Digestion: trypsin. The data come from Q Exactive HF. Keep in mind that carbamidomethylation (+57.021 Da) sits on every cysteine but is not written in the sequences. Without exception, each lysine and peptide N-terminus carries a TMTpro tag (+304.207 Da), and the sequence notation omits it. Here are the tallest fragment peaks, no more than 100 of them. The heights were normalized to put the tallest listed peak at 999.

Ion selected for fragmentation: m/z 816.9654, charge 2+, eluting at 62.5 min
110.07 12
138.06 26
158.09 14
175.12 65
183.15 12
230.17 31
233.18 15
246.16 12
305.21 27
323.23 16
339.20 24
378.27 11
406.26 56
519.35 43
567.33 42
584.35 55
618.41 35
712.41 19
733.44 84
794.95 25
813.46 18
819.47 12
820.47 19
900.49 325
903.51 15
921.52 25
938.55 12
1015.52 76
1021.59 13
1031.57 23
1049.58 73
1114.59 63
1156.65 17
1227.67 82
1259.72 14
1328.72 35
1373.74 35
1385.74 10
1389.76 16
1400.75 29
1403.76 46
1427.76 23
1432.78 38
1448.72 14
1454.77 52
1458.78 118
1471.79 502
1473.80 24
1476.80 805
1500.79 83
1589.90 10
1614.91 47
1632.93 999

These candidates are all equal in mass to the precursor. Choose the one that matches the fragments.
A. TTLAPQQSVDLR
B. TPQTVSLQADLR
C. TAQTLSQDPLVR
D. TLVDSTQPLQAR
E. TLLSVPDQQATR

Final answer: D, TLVDSTQPLQAR.

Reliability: 99%
Identified fragments:
mz,ion
158.09,y1-17
175.12,y1
246.16,y2
305.21,whole tag
339.20,int(QPL)
378.27,a1
406.26,b1
519.35,b2
567.33,y5-17
584.35,y5
618.41,b3
712.41,y6
733.44,b4
813.46,y7
820.47,b5
900.49,y8
903.51,b6-18
921.52,b6
1015.52,y9
1021.59,a7
1031.57,b7-18
1049.58,b7
1114.59,y10
1227.67,y11
1259.72,b9
1632.93,prec